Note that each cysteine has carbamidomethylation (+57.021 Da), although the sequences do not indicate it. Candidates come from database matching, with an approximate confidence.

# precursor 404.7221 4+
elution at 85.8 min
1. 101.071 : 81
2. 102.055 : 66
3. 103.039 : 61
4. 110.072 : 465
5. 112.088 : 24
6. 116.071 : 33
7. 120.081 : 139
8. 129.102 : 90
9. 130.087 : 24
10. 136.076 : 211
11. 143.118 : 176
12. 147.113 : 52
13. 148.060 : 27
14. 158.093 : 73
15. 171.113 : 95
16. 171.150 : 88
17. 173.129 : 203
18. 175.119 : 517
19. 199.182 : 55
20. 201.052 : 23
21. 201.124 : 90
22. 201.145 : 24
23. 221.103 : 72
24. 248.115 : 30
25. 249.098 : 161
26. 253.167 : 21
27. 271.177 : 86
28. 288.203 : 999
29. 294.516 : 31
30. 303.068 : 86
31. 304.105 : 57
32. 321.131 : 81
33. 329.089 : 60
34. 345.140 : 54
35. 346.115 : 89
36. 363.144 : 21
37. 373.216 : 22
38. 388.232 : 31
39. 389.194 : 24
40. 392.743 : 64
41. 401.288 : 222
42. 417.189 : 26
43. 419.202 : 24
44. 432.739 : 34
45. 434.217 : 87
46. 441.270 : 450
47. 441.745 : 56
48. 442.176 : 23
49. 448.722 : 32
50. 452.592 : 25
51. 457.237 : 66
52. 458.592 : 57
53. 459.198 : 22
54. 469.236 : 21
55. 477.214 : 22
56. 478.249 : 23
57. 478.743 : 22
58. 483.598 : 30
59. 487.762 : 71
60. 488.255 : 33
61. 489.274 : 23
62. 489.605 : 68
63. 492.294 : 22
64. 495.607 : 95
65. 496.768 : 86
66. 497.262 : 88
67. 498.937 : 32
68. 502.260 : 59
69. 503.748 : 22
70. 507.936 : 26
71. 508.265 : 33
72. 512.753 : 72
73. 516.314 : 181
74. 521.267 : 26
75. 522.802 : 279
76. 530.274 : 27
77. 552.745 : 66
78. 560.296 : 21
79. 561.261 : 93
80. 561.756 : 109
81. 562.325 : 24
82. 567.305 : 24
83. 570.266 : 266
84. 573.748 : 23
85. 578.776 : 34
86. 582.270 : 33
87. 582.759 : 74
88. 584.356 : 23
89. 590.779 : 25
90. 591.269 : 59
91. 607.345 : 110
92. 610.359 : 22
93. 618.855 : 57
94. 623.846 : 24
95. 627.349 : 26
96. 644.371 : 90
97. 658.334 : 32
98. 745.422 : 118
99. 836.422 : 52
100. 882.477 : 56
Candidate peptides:
1. NQHLLQHTQDLLR (confidence 0.99)
Elemental formula: C69H114N24O21 | Theoretical neutral mass: 1614.8590 Da | Bonds covered: 10 of 12 | From protein: Exocyst complex component 3-like protein 4 (EXOC3L4, Q17RC7) | Residues: 677-689 | Residues whose order the peaks leave open: N1-Q2, L5-Q6
Explained peaks:
ion	m/z
imm Q	101.071
imm H	110.072
imm R-NH3	112.088
y1-NH3	158.093
y1	175.119
y3^2	201.145
y2-NH3	271.177
y2	288.203
int(TQD)	345.140
b3-NH3	363.144
y6^2	373.216
y3	401.288
y7-H2O^2	432.739
y7^2	441.745
y11^3	458.592
b8-NH3^2	478.249
int(QHLL)	492.294
y8-H2O^2	496.768
y8-NH3^2	497.262
y4	516.314
y9^2	562.325
y10^2	618.855
y5-NH3	627.349
y5	644.371
y6	745.422
y7	882.477

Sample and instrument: The material is from Homo sapiens. Sample details: method: Q Exactive, LC-MS/MS. Peptides were generated by digestion with trypsin. Precursors were fragmented using HCD.